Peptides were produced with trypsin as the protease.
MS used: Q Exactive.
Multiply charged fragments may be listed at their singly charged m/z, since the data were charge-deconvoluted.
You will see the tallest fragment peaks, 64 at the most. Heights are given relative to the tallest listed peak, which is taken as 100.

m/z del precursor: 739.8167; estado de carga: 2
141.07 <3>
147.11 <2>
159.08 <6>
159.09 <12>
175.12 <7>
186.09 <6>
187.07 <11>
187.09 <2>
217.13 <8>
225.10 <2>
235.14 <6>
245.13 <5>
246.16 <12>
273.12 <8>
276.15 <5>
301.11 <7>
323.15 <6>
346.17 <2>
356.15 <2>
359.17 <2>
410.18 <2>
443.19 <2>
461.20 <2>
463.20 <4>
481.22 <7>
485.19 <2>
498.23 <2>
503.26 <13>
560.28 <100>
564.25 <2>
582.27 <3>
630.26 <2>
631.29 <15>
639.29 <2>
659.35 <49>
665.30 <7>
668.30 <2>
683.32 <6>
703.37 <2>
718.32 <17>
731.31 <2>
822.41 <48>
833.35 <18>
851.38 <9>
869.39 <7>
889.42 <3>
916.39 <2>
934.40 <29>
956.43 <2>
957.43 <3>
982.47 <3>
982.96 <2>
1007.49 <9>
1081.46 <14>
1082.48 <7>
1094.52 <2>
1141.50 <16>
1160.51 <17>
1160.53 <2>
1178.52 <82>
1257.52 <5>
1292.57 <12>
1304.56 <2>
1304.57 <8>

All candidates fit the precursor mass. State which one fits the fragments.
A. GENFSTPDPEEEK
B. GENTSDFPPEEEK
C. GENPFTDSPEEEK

C fits best. Matched b and y ions by option: 7 for A, 7 for B and 11 for C.

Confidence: 99%
Marked peaks: 147.11 is y1, 159.08 is a2, 187.07 is b2, 273.12 is a3, 276.15 is y2, 301.11 is b3, 346.17 is internal PFT, 356.15 is internal PEE, 359.17 is internal NPF, 461.20 is internal PFTD, 485.19 is internal PEEE, 631.29 is y5, 718.32 is y6, 731.31 is parent-NH3++, 833.35 is y7, 916.39 is y8-H2O, 934.40 is y8, 1081.46 is y9, 1160.51 is y10-H2O, 1178.52 is y10, 1292.57 is y11